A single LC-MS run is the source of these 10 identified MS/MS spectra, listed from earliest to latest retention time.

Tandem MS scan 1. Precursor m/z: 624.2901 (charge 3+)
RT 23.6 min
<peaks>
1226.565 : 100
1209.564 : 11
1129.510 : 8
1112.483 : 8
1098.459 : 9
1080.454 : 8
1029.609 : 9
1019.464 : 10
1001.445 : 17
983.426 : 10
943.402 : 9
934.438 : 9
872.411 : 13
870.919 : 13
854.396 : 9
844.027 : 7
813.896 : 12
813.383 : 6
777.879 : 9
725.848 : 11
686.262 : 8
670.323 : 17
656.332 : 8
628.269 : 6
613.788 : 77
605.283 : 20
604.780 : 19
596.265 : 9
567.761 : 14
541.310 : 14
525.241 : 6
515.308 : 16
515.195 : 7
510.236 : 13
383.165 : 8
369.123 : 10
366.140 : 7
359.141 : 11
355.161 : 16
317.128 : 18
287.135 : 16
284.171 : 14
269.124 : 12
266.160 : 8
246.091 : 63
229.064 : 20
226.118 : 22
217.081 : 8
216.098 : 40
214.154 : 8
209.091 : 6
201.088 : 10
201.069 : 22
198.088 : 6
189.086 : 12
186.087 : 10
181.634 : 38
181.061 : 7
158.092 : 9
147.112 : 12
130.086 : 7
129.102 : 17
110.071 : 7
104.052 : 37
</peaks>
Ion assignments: y10+ = 1226.565, y10++ = 613.788, b2+ = 246.091, internal SQ = 216.098, imm. M = 104.052, internal PQ = 226.118, y10-NH3++ = 605.283, b2-NH3+ = 229.064, y10-H2O++ = 604.780, b3+ = 317.128, y11++ = 670.323, y1-H2O+ = 129.102, y8+ = 1001.445, internal PQE = 355.161, internal ASQ = 287.135, y4+ = 541.310, y2+ = 284.171, y7+ = 872.411, internal ASQ-H2O = 269.124, y1+ = 147.112, internal ES-CO = 189.086, y12-NH3++ = 725.848, internal NA = 186.087, y8-H2O+ = 983.426, internal NA-CO = 158.092, y7-H2O+ = 854.396, y13++ = 777.879, internal ES = 217.081, y5+ = 656.332, y9+ = 1129.510, internal PQESED = 686.262, y9-NH3+ = 1112.483, y2-H2O+ = 266.160, y1-NH3+ = 130.086, b5-NH3+ = 515.195, imm. H = 110.071, internal SQ-H2O = 198.088, y14++ = 813.383, b6-NH3+ = 628.269
Rank 1: MNASQIPQESEDKEHK (high)
PTMs: none; Calculated monoisotopic mass: 1869.8527 Da; Share of listed intensity explained: 72%; Backbone bonds with an ion: 11 of 15; Order not shown by the fragments: M1-N2, S4-Q5, S10-E11, K13-E14

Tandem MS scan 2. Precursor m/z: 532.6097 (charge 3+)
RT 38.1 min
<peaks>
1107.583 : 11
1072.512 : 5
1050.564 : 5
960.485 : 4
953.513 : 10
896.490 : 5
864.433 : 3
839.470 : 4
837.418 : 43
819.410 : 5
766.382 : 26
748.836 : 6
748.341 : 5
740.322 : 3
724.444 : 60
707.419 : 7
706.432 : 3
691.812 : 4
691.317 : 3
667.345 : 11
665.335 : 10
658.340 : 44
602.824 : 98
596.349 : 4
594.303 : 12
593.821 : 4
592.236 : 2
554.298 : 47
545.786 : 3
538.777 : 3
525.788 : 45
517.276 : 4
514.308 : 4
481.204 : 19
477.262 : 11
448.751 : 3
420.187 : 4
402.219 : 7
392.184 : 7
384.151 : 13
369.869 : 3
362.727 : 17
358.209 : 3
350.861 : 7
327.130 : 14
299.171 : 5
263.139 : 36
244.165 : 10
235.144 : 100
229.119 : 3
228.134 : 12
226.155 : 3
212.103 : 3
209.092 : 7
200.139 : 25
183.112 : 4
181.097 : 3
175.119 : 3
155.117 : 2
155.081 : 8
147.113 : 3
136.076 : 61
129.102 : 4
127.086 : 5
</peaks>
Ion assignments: a2+ = 235.144, y12++ = 602.824, imm. Y = 136.076, y6+ = 724.444, y11++ = 554.298, y10++ = 525.788, y13-H2O++ = 658.340, b2+ = 263.139, internal PGPGGD = 481.204, y6++ = 362.727, internal PGGD = 327.130, y13++ = 667.345, y9++ = 477.262, y11+ = 1107.583, y2+ = 244.165, y9+ = 953.513, internal PG = 155.081, y6-NH3+ = 707.419, b3+ = 392.184, y12+++ = 402.219, y8+ = 896.490, y10+ = 1050.564, internal PG-CO = 127.086, y4+ = 514.308, y1-H2O+ = 129.102, y7+ = 839.470, y12-H2O++ = 593.821, y10-NH3++ = 517.276, y1+ = 147.113, y8++ = 448.751, internal NP = 212.103, y3+ = 358.209, y11-NH3++ = 545.786, y2-H2O+ = 226.155, internal VE = 229.119
Rank 1: YVEPGPGGDPIRNPK (high)
PTMs: none; Calculated monoisotopic mass: 1594.8104 Da; Share of listed intensity explained: 75%; Backbone bonds with an ion: 12 of 14; Order not shown by the fragments: Y1-V2, P10-I11
Probable second peptide in the scan: NLATASNFAR [z=2] - y1+ = 175.119, b2+ = 228.134, b3+ = 299.171, y5+ = 594.303, y6+ = 665.335, y7+ = 766.382, y8+ = 837.418

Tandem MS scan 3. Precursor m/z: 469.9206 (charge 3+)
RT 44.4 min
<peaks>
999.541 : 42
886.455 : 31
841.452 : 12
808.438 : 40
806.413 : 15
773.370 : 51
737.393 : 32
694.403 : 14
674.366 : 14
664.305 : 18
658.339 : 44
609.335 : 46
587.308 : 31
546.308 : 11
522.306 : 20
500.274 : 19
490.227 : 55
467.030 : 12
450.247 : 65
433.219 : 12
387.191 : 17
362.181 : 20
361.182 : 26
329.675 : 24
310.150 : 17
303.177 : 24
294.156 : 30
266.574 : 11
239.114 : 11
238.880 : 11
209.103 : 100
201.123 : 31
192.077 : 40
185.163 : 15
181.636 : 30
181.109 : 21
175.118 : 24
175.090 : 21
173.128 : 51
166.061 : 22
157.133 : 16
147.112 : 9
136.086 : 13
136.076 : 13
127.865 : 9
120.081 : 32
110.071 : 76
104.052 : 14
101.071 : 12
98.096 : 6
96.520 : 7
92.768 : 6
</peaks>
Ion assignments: b2+ = 209.103, imm. H = 110.071, y3+ = 450.247, y6+ = 773.370, internal TV-CO = 173.128, y5+ = 658.339, y8+ = 999.541, imm. F = 120.081, internal TV = 201.123, y4+ = 587.308, y7+ = 886.455, y4++ = 294.156, y2+ = 303.177, y1+ = 175.118, y5++ = 329.675, a2+ = 181.109, b5+ = 522.306, y8++ = 500.274, y6++ = 387.191, b3+ = 310.150, y3-NH3+ = 433.219, imm. Q = 101.071, internal HT = 239.114
Rank 1: AHTVLLDAHFQR (high)
PTMs: none; Calculated monoisotopic mass: 1406.7419 Da; Share of listed intensity explained: 58%; Backbone bonds with an ion: 10 of 11; Order not shown by the fragments: A1-H2

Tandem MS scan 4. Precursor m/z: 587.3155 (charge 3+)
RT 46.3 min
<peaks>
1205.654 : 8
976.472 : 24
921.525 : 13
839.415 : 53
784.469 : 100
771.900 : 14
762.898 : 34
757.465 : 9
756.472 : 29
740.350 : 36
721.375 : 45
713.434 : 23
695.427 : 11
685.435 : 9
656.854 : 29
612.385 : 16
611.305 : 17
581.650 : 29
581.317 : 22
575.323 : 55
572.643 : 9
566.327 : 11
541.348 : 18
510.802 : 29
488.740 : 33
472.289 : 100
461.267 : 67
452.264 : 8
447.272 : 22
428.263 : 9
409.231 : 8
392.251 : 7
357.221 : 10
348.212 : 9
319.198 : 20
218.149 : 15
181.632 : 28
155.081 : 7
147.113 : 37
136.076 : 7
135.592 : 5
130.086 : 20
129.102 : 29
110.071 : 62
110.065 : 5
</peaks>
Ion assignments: b8+ = 784.469, b9++ = 461.267, imm. H = 110.071, b11++ = 575.323, y7+ = 839.415, b13++ = 721.375, y1+ = 147.113, y6+ = 740.350, b14-H2O++ = 762.898, y8++ = 488.740, b12++ = 656.854, a8+ = 756.472, b10++ = 510.802, y1-H2O+ = 129.102, precursor-NH3+++ = 581.650, y8+ = 976.472, b7+ = 713.434, precursor-H2O+++ = 581.317, y1-NH3+ = 130.086, y3+ = 319.198, b5+ = 541.348, y5+ = 611.305, b6+ = 612.385, y2+ = 218.149, b14++ = 771.900, b9+ = 921.525, b7-H2O+ = 695.427, b11-H2O++ = 566.327, b7++ = 357.221, b4+ = 428.263, a7+ = 685.435, b7-H2O++ = 348.212, b9-H2O++ = 452.264, imm. Y = 136.076
Rank 1: RGITIATAHVEYETAK (high)
PTMs: none; Calculated monoisotopic mass: 1758.9264 Da; Share of listed intensity explained: 82%; Backbone bonds with an ion: 12 of 15; Order not shown by the fragments: R1-T4

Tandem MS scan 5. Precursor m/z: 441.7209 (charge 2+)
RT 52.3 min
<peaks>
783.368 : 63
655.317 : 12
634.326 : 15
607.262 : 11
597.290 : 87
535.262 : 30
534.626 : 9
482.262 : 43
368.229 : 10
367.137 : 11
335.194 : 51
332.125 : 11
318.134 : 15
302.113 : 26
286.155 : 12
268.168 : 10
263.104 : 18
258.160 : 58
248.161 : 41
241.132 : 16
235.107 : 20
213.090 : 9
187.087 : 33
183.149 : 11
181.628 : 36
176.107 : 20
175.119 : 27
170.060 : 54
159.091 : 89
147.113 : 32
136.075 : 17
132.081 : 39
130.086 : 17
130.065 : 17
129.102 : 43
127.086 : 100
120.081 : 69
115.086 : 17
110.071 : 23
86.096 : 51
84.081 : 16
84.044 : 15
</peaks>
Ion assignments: imm. W = 159.091, y5+ = 597.290, imm. F = 120.081, y6+ = 783.368, a2+ = 258.160, y3+ = 335.194, y4+ = 482.262, y1-H2O+ = 129.102, y2+ = 248.161, y1+ = 147.113, internal WD = 302.113, internal FS = 235.107, internal DF = 263.104, y1-NH3+ = 130.086, imm. K-NH3 = 84.081, b2+ = 286.155
Rank 1: VWDFSTK (high)
PTMs: none; Calculated monoisotopic mass: 881.4283 Da; Share of listed intensity explained: 53%; Backbone bonds with an ion: 6 of 6; Order not shown by the fragments: none

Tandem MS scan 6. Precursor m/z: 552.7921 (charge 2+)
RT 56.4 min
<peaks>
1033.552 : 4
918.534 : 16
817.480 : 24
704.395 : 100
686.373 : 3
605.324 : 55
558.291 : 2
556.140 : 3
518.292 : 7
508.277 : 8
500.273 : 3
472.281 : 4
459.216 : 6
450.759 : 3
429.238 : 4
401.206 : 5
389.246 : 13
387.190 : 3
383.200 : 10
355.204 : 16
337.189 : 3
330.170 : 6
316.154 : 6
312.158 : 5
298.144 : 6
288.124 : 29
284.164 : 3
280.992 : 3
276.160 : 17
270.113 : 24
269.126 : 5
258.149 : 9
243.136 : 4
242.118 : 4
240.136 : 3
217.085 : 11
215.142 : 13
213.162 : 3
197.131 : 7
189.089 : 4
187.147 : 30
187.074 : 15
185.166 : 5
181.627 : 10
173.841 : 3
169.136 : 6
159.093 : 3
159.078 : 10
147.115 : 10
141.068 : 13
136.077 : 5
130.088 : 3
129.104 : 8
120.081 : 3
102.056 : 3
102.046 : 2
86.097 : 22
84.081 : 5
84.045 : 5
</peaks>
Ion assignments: y6+ = 704.395, y5+ = 605.324, internal TL-CO = 187.147, b3+ = 288.124, y7+ = 817.480, b3-H2O+ = 270.113, imm. L/I = 86.097, y2+ = 276.160, y8+ = 918.534, b2+ = 187.074, internal TL = 215.142, y3+ = 389.246, internal DT = 217.085, b4-H2O+ = 383.200, y1+ = 147.115, a2+ = 159.078, y2-H2O+ = 258.149, y9-H2O++ = 508.277, y1-H2O+ = 129.104, y4+ = 518.292, internal TL-H2O = 197.131, internal DTL = 330.170, internal VSE = 316.154, internal VSE-H2O = 298.144, internal SEIE = 459.216, b4+ = 401.206, imm. K-NH3 = 84.081, imm. E-H2O = 84.045, internal LV-CO = 185.166, internal DTL-H2O = 312.158, internal EI = 243.136, internal DTLV = 429.238, y9+ = 1033.552, a5+ = 472.281, internal DT-CO = 189.089, b5+ = 500.273, y8-H2O++ = 450.759, imm. E = 102.056, internal LV = 213.162, y1-NH3+ = 130.088
Rank 1: ADTLVSEIEK (high)
PTMs: none; Calculated monoisotopic mass: 1103.5710 Da; Share of listed intensity explained: 85%; Backbone bonds with an ion: 9 of 9; Order not shown by the fragments: none

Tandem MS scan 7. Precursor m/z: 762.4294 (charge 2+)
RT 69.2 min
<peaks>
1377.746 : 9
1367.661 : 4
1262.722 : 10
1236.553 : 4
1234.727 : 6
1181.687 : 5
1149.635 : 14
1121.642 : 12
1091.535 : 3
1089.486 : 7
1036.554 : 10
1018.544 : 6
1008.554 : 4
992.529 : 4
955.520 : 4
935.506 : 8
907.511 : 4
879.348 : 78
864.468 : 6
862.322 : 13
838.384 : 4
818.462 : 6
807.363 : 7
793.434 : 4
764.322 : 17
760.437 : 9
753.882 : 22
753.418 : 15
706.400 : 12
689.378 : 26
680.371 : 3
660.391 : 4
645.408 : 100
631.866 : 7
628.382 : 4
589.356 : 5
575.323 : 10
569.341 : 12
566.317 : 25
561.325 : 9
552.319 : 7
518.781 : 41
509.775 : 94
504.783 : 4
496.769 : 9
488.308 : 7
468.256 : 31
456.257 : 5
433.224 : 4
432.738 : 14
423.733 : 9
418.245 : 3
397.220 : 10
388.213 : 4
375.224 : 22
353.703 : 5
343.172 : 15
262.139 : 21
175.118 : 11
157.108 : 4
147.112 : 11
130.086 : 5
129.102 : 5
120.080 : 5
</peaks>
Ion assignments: b10-H2O++ = 509.775, b10++ = 518.781, b9++ = 468.256, b13++ = 689.378, b11-H2O++ = 566.317, y3+ = 375.224, y2+ = 262.139, precursor-H2O++ = 753.418, b3+ = 343.172, b11+ = 1149.635, b8++ = 432.738, b5+ = 569.341, b6+ = 706.400, a11+ = 1121.642, y1+ = 147.112, b12+ = 1262.722, b7++ = 397.220, b11++ = 575.323, b10+ = 1036.554, b8-H2O++ = 423.733, b13+ = 1377.746, b9+ = 935.506, y4+ = 488.308, b12++ = 631.866, b5-NH3+ = 552.319, y8+ = 818.462, b10-H2O+ = 1018.544, b8+ = 864.468, a12+ = 1234.727, b4+ = 456.257, y1-H2O+ = 129.102, y5+ = 589.356, y1-NH3+ = 130.086, y11+ = 1181.687, y9+ = 955.520, b7+ = 793.434, a9+ = 907.511, b7-H2O++ = 388.213, a10+ = 1008.554, y6+ = 660.391, b13-H2O++ = 680.371
Rank 1: RADLIHSAATILDK (high)
PTMs: none; Calculated monoisotopic mass: 1522.8467 Da; Share of listed intensity explained: 62%; Backbone bonds with an ion: 11 of 13; Order not shown by the fragments: R1-D3
Probable second peptide in the scan: RFESEDDPLFLR [z=2] - y1+ = 175.118, y5+ = 645.408, y6+ = 760.437, b6+ = 764.322, b7+ = 879.348, b9+ = 1089.486, y9+ = 1091.535, b10+ = 1236.553

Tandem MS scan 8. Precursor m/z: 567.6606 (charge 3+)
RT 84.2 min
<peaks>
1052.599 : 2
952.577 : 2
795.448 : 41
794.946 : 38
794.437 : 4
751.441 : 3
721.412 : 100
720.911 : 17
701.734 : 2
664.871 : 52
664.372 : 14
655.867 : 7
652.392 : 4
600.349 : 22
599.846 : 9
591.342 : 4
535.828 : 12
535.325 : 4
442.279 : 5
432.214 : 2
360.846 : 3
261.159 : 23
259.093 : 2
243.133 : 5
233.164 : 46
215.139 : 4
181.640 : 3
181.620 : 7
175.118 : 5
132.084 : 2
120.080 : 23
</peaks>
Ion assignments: a2+ = 233.164, imm. F = 120.080, b2+ = 261.159, y13++ = 720.911, y12++ = 664.372, y11++ = 599.846, y1+ = 175.118, y4+ = 442.279, y6-NH3+ = 652.392, y10++ = 535.325, y14++ = 794.437
Rank 1: IFLEETSLVARPGLR (high)
PTMs: none; Calculated monoisotopic mass: 1699.9621 Da; Share of listed intensity explained: 33%; Backbone bonds with an ion: 7 of 14; Order not shown by the fragments: T6-R11, P12-L14

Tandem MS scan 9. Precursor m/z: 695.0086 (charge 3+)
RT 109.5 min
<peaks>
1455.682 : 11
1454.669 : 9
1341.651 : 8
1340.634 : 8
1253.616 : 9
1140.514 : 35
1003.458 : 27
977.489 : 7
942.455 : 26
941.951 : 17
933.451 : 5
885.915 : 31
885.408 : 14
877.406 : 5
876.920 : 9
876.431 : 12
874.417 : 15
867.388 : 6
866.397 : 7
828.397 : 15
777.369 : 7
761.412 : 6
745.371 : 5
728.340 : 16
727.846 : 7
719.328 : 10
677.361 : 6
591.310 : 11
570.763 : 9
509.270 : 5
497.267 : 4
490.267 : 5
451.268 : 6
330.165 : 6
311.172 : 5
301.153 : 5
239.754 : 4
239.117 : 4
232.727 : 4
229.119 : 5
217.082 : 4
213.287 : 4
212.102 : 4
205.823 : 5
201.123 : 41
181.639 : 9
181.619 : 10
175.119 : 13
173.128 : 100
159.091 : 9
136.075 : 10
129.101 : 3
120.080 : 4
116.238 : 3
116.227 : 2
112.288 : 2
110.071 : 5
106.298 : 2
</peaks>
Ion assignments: a2+ = 173.128, b2+ = 201.123, y8+ = 1140.514, y7+ = 1003.458, y15++ isotope = 942.455, y15++ = 941.951, y5-NH3+ = 728.340, y6+ = 874.417, y14++ = 885.408, y1+ = 175.119, y11+ isotope = 1455.682, y11-NH3++ = 719.328, imm. Y = 136.075, y11+ = 1454.669, y8++ = 570.763, y9+ = 1253.616, y10+ = 1340.634, y11++ = 727.846, y12++ = 777.369, internal LDT = 330.165, y3+ = 451.268, imm. H = 110.071, y15-NH3++ = 933.451, internal VNS = 301.153, internal LD = 229.119, y5+ = 745.371, internal DT = 217.082
Rank 1: SLLDTVNSIHEEMYYLR (high)
PTMs: none; Calculated monoisotopic mass: 2082.0092 Da; Share of listed intensity explained: 67%; Backbone bonds with an ion: 12 of 16; Order not shown by the fragments: S1-L2, D4-T5, M13-Y14, Y15-L16

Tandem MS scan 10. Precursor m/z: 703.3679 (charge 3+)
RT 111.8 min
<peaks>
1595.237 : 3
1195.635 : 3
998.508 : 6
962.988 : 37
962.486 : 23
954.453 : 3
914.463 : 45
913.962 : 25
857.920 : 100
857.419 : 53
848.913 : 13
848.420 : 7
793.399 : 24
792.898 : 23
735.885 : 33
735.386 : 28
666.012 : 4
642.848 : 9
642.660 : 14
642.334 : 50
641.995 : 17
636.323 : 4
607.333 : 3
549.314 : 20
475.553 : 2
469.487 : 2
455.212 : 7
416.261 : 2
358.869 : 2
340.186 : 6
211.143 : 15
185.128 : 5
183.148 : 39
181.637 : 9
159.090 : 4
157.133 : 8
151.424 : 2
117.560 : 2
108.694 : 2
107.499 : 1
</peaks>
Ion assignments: y14++ isotope = 857.920, y14++ = 857.419, y15++ isotope = 914.463, internal PI-CO = 183.148, y16++ isotope = 962.988, y12++ isotope = 735.885, y12++ = 735.386, y15++ = 913.962, y13++ isotope = 793.399, y16++ = 962.486, y13++ = 792.898, y9++ = 549.314, y16+++ = 641.995, internal PI = 211.143, y14-NH3++ = 848.913, a2+ = 157.133, internal PIED = 455.212, y14-H2O++ = 848.420, internal PIE = 340.186, b2+ = 185.128, imm. W = 159.090, y4+ = 416.261
Rank 1: LAPIEDWADLWRPELAGR (fairly high)
PTMs: none; Calculated monoisotopic mass: 2107.0851 Da; Share of listed intensity explained: 81%; Backbone bonds with an ion: 7 of 17; Order not shown by the fragments: L1-A2, W7-D9, L10-E14, L15-R18

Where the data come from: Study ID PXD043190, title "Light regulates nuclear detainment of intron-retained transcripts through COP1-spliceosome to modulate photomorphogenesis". The sample was sourced from Arabidopsis thaliana. Immunoprecipitation of tagged DCS proteins, on-bead Lys-C/trypsin digestion, StageTip cleanup; Easy-nLC 1200 with a 35 cm C18 column, 75 min gradient; Orbitrap Eclipse DDA with HCD fragmentation and ion-trap MS2. Conditions of this sample: genotype: DCS3 overexpression (HA tag); treatment: immunoprecipitation bait DCS3 (HA tag). The peptides come from proteins digested with trypsin. Ions fragmented via HCD.